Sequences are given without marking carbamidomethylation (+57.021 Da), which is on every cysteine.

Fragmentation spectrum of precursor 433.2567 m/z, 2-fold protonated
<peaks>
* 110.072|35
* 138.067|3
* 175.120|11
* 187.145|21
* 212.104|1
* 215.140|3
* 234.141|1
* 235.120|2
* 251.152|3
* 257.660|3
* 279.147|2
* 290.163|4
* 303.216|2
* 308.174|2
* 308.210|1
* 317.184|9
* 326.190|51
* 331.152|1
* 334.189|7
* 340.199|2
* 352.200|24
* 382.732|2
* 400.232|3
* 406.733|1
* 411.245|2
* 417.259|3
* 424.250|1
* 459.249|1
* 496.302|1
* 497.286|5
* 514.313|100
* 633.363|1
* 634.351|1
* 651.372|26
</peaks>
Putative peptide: TLHPNKR (secure)
Elemental formula: C37H64N14O10
Monoisotopic mass: 864.4930 Da
Precursor error: +6.8 ppm
Cleavages seen: 6 of 6
Source protein: Chondroitin sulfate synthase 3 (CHSY3, Q70JA7)
Stretches of unproven order: none
Matched peaks: 175.120 y1; 303.216 y2; 417.259 y3; 514.313 y4; 257.660 y4^2+; 651.372 y5; 326.190 y5^2+; 382.732 y6^2+; 215.140 b2; 352.200 b3; 400.232 y3-17; 496.302 y4-18; 497.286 y4-17; 634.351 y5-17; 334.189 b3-18; 187.145 a2; 424.250 prec-18^2+; 212.104 internal PN; 235.120 internal HP; 251.152 internal LH; 340.199 internal PNK; 110.072 immonium H

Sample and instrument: This one is from Homo sapiens. Fragmentation type: HCD.